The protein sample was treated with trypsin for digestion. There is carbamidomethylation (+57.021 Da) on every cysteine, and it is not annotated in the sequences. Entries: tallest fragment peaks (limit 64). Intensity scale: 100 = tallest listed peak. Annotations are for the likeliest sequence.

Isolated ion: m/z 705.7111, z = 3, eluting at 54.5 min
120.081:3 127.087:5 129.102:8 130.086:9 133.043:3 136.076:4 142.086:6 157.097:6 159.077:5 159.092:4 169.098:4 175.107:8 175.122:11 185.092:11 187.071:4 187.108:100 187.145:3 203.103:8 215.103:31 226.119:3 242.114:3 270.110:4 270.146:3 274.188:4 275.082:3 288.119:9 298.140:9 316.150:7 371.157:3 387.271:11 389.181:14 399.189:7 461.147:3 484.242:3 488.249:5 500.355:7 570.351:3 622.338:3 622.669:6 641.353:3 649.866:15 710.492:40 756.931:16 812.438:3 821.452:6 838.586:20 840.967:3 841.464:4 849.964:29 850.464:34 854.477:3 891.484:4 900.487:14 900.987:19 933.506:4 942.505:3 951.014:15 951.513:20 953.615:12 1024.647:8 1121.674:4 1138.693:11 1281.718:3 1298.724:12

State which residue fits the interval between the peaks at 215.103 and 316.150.
Taking the difference yields 101.047, in agreement with threonine (T), residue mass 101.048.

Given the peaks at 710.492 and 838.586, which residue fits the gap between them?
It works out to 128.094, which fits lysine (K) (residue mass 128.095).

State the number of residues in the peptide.
The peptide is 19 residues long.

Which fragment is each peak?
immonium C(cam) (133.043); internal TG (159.077); internal TT-CO (175.107); internal TT-H2O (185.092); internal GE (187.071); a2 (187.108); internal TT (203.103); b2 (215.103); internal TGE-H2O (270.110); y2 (274.188); internal CN (275.082); internal TGE (288.119); b3-H2O (298.140); b3 (316.150); y3 (387.271); b4-H2O (399.189); internal CNAD (461.147); y4 (500.355); y11-NH3++ (641.353); y11++ (649.866); y6 (710.492); y13++ (756.931); y14++ (821.452); y7 (838.586); y15++ (849.964); y15++ M+1 (850.464); y16-H2O++ (891.484); y16++ (900.487); y16++ M+1 (900.987); y17-NH3++ (942.505); y17++ (951.014); y17++ M+1 (951.513); y8 (953.615); y9 (1024.647); y10-NH3 (1121.674); y10 (1138.693); y11 (1298.724)

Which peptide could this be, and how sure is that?
- DVTTGETLCNADKPIILVR - very strong, 99%